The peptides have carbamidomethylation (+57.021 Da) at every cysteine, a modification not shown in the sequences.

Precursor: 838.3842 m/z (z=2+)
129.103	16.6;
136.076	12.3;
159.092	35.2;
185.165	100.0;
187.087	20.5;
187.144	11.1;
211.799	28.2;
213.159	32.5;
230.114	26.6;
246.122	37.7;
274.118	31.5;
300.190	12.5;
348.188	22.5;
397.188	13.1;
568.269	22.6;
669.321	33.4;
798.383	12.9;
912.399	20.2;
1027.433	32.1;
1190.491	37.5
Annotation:
ion	m/z
y1-H2O	129.10
Imm-Y	136.08
Imm-W	159.09
a2	185.17
b2	213.16
int(SW-CO)	246.12
int(SW)	274.12
b3	300.19
y3	348.19
y5	568.27
y6	669.32
y8	912.40
y9	1027.43
y10	1190.49
Top hit: LVSWYDNETGYSNK
How sure: 99%
Mods: none
Chemical formula: C75H106N18O26
Theoretical neutral mass: 1674.7526 Da
Precursor mass error: +0.8 ppm
Matched intensity: 80%
Bond coverage: 8 of 13
Source protein: Glyceraldehyde-3-phosphate dehydrogenase A (gapA, P0A9B4)
Position in protein: 308-321
Organism: Escherichia coli
Precursor neutral mass: 1674.754 Da
Residues the ladder does not order: L1-V2, N7-E8, G10-Y11, S12-K14

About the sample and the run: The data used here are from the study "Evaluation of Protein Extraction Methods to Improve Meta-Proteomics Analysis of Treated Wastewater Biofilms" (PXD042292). Proteins were proteolysed with trypsin. MS instrument: Q Exactive HF.